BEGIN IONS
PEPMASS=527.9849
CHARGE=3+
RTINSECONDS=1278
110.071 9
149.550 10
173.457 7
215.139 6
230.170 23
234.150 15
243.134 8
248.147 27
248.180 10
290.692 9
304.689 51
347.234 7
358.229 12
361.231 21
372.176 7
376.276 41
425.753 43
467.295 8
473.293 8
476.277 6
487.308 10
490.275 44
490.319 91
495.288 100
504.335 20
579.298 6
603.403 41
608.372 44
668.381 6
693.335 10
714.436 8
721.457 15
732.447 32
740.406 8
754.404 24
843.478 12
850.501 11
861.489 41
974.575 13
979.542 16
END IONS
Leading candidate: [TMT6plex]-QHLLEEINK[TMT6plex]
Certainty: 0.99
PTMs: a TMT 6/10/11-plex tag on the N-terminus and a TMT 6/10/11-plex tag on K9
Monoisotopic mass: 1580.9292 Da
Bonds covered: 8 of 8
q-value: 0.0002
Protein: Spermatogenesis-associated protein 45 (SPATA45, Q537H7)
Protein positions: 19-27
Taxon: Homo sapiens
Measured neutral mass: 1580.933 Da
Fragment matches: 376.276 is y1 +K[TMT6plex], 490.319 is y2 +N, 603.403 is y3 +I, 732.447 is y4 +E, 861.489 is y5 +E, 974.575 is y6 +L, 358.229 is b1 +[TMT6plex]-Q, 495.288 is b2 +H, 248.147 is b2²⁺, 608.372 is b3 +L, 304.689 is b3²⁺, 721.457 is b4 +L, 361.231 is b4²⁺, 850.501 is b5 +E, 425.753 is b5²⁺, 979.542 is b6 +E, 490.275 is b6²⁺, 473.293 is y2-NH3, 714.436 is y4-H2O, 843.478 is y5-H2O, 467.295 is a2, 215.139 is int. LE-CO, 243.134 is int. LE, 372.176 is int. LEE, 110.071 is H immonium, 230.170 is tag ion

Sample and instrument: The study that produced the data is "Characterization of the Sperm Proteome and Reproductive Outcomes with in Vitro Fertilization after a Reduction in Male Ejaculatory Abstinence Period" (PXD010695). The sample is from Homo sapiens. Experimental condition: material: sperm from semen; clinical group: normal. The peptides result from digestion with trypsin. The peptide ions were fragmented by HCD; the mass spectrometer was Orbitrap Fusion.